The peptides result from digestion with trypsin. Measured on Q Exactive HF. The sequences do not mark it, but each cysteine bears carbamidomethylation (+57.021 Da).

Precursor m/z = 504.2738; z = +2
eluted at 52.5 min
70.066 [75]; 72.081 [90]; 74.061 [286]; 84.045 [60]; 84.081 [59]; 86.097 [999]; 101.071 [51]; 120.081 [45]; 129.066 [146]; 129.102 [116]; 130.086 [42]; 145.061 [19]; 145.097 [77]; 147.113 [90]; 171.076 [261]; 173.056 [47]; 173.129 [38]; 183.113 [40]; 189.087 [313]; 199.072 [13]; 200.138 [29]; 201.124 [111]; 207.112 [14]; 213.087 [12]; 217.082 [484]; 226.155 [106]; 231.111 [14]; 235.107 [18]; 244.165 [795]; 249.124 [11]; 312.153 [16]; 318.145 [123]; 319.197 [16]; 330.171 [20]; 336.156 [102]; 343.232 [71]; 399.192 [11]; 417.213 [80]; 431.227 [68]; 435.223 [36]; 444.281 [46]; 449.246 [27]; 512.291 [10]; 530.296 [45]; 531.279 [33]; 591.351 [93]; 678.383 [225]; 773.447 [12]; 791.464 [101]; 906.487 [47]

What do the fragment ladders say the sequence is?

The neutral mass is 1006.533 Da for the 2+ precursor at m/z 504.2738.

Here is the y series, read from the C-terminus and starting from water plus a proton (19.018):
y1 147.113: +128.095 = K
y2 244.165: +97.052 = P
y3 343.232: +99.067 = V
y4 444.281: +101.049 = T
y5 591.351: +147.070 = F
y6 678.383: +87.032 = S
y7 791.464: +113.081 = L/I
y8 906.487: +115.023 = D
Delta (MH+ - last y): 101.05 = T

Match = TDISFTVPK, mass (calc.) = 1006.534 Da. The masses do not tell L from I, so that choice is not read from the ladders.

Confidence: secure
Fragment annotation:
147.11	y1 +K
244.17	y2 +P
343.23	y3 +V
444.28	y4 +T
591.35	y5 +F
678.38	y6 +S
791.46	y7 +I
906.49	y8 +D
217.08	b2 +TD
129.10	y1-H2O
130.09	y1-NH3
226.16	y2-H2O
773.45	y7-H2O
199.07	b2-H2O
312.15	b3-H2O
399.19	b4-H2O
74.06	a1
189.09	a2
173.13	int(IS-CO)
183.11	int(IS-H2O)
201.12	int(IS)
207.11	int(SF-CO)
231.11	int(FT-H2O)
235.11	int(SF)
249.12	int(FT)
318.15	int(SFT-H2O)
336.16	int(SFT)
435.22	int(SFTV)
70.07	imm P
72.08	imm V
84.08	imm K-NH3
86.10	imm L/I
120.08	imm F